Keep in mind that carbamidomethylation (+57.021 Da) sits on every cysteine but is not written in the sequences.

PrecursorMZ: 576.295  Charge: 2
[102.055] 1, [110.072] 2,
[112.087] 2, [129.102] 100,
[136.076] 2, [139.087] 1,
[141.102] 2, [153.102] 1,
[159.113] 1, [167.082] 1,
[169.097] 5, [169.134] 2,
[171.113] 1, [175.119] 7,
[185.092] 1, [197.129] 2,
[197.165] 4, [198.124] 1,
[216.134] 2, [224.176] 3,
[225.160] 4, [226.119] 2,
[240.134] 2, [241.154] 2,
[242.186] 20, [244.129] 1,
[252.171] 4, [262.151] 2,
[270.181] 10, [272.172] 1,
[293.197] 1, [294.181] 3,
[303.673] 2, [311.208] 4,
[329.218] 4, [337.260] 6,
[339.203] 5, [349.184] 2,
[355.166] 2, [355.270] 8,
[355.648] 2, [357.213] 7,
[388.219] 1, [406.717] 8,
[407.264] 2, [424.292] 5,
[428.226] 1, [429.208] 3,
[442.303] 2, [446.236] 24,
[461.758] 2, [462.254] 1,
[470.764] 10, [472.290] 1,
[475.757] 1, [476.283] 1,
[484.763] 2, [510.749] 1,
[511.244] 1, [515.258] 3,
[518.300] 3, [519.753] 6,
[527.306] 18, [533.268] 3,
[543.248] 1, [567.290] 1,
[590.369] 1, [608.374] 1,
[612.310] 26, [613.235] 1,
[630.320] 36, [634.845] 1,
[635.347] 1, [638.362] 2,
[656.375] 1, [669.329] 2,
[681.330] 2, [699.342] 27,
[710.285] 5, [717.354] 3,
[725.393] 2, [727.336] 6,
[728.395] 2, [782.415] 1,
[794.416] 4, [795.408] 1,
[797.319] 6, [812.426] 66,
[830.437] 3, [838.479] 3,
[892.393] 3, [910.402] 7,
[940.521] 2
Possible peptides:
#1 LKLSPS(+79.97)PSSR (good, 85%)
#2 LKLS(+79.97)PSPSSR (speculative, 10%)
The doubt is over which residue is modified.
Mods: phosphorylation on S6 | Elemental formula: C46H83N14O18P | Bond coverage: 9 of 9 | Precursor neutral mass: 1150.575 Da
Identified fragments (first sequence): {"y1 +R": 175.119, "y2 +S": 262.151, "y3 +S": 349.184, "y4 +P": 446.236, "y5 +S(+79.97)": 613.235, "y6 +P": 710.285, "y6^2": 355.648, "y7 +S": 797.319, "y8 +L": 910.402, "y9^2 +K": 519.753, "b2 +LK": 242.186, "b3 +L": 355.270, "b4 +S": 442.303, "b5^2 +P": 270.181, "y4-H2O": 428.226, "y4-NH3": 429.208, "y5-H3PO4": 515.258, "y6-H3PO4": 612.310, "y7-H3PO4": 699.342, "y8-H3PO4": 812.426, "y8-H2O": 892.393, "y8-H3PO4^2": 406.717, "y9-H3PO4": 940.521, "y9-H3PO4^2": 470.764, "y9-H2O^2": 510.749, "y9-NH3^2": 511.244, "b2-H2O": 224.176, "b2-NH3": 225.160, "b3-H2O": 337.260, "b4-H2O": 424.292, "b6-H3PO4": 608.374, "prec-H3PO4^2": 527.306, "prec-H2O^2": 567.290, "int(SP-H2O)": 167.082, "int(SP)": 185.092, "int(KLS-H2O)": 311.208, "int(KLS)": 329.218, "Imm-R-NH3": 112.087}

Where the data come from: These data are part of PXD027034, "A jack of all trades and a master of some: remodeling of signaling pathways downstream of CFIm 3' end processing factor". Taxonomy: Homo sapiens. Sample conditions: material: cultured cells (cell line). Acquisition was done on Q Exactive HF.